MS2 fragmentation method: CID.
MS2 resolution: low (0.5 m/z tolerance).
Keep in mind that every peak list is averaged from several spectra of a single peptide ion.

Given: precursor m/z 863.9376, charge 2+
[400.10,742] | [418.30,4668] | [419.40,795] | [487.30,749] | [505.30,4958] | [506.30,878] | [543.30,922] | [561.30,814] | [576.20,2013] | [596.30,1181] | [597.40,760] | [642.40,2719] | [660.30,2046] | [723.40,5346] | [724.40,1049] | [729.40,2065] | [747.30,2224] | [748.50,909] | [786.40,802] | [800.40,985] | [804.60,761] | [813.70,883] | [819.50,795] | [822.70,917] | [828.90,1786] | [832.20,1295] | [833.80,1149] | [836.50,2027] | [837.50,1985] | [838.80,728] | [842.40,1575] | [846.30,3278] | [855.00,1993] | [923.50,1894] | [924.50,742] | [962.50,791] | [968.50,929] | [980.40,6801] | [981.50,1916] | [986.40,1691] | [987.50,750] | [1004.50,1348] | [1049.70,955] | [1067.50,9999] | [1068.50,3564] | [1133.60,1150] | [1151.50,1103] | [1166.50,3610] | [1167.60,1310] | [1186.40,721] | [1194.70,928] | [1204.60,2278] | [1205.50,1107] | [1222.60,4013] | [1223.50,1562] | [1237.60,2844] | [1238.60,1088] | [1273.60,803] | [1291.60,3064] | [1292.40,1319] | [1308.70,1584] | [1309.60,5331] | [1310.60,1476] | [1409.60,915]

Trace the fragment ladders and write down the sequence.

The precursor appears at m/z 863.9376 with charge 2+; its neutral mass is 1725.861 Da.

y ladder (C-terminus first), start = water + proton (19.018):
y 418.30: +399.28 = a gap (residues unknown)
y 505.30: +87.00 = S
y 576.20: +70.90 = A
y 723.40: +147.20 = F
y 836.50: +113.10 = L/I
y 923.50: +87.00 = S
y 980.40: +56.90 = G
y 1067.50: +87.10 = S
y 1166.50: +99.00 = V
y 1237.60: +71.10 = A
y 1308.70: +71.10 = A
y 1409.60: +100.90 = T
From the final y ion to the whole peptide (MH+): 317.27 = a gap that could be M + W

b series, N-terminal residue first, counted from a proton (1.007):
b 561.30: +560.29 = a gap (residues unknown)
b 660.30: +99.00 = V
b 747.30: +87.00 = S
b 804.60: +57.30 = G
b 1004.50: +199.90 = a gap that could be A + E, or C + P, or L/I + S, or T + V
b 1151.50: +147.00 = F
b 1222.60: +71.10 = A
b 1309.60: +87.00 = S
Last b ion to MH+ minus water: 399.26 = a gap (residues unknown)

Together the steps give {317.27}TAAVSGSLFAS{399.28}, with each open stretch written as its mass. L = Leu or Ile.

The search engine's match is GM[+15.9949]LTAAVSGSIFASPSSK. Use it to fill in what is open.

317.27: GM[+15.9949]L, 317.141 by calculation
399.28: PSSK, 399.212 by calculation
Peptide mass: 1725.861 Da (calculated).

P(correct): 0.99
What each peak is: 1067.50 = y11 | 980.40 = y10 | 723.40 = y7 | 1309.60 = b14 | 505.30 = y5 | 418.30 = y4 | 1222.60 = b13 | 1166.50 = y12 | 1068.50 = y11 iso1 | 1291.60 = b14-H2O or y14-NH3 | 1237.60 = y13 | 642.40 = b7-H2O | 1204.60 = b13-H2O | 747.30 = b8 | 729.40 = b8-H2O | 660.30 = b7 | 836.50 = y8 | 576.20 = y6 | 855.00 = p-H2O^2 | 981.50 = y10 iso1 | 923.50 = y9 | 986.40 = b11-H2O | 1308.70 = y14 | 1223.50 = b13 iso1 | 1310.60 = b14 iso1 | 1004.50 = b11 | 1167.60 = y12 iso1 | 1133.60 = b12-H2O | 1205.50 = b13-H2O iso1 | 1151.50 = b12 | 1238.60 = y13 iso1 | 724.40 = y7 iso1 | 543.30 = b6-H2O | 1409.60 = y15 | 506.30 = y5 iso1 | 561.30 = b6 | 786.40 = b9-H2O | 419.40 = y4 iso1 | 819.50 = y8-NH3 | 962.50 = y10-H2O | 804.60 = b9 | 987.50 = b11-H2O iso1 | 487.30 = y5-H2O | 400.10 = y4-H2O | 924.50 = y9 iso1